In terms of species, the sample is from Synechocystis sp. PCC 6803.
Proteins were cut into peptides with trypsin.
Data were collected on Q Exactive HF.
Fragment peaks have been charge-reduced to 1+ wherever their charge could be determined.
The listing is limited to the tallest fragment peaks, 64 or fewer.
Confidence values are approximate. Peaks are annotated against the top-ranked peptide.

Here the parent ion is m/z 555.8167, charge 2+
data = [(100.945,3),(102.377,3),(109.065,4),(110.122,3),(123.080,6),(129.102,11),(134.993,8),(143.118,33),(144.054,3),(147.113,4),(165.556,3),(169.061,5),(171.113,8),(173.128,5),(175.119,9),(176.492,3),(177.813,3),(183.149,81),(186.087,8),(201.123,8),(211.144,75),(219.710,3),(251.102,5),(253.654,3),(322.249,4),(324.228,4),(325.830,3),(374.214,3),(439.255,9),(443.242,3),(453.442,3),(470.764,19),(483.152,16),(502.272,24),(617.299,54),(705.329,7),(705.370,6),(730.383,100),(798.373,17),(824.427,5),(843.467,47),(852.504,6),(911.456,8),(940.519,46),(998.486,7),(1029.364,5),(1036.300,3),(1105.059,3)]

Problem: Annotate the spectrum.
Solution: 175.119: y(1) +R, 374.214: y(3) +AQ, 502.272: y(4) +Q, 617.299: y(5) +D, 730.383: y(6) +I, 843.467: y(7) +L, 940.519: y(8) +P, 470.764: y(8)²⁺, 171.113: b(2) +AV, 143.118: a(2), 183.149: int(PL-CO), 211.144: int(PL), 324.228: int(PLI), 439.255: int(PLID)

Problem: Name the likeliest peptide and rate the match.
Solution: AVPLIDQAQR
Match confidence: almost certain, 99%

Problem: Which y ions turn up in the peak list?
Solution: y1, y3, y4, y5, y6, y7 and y8.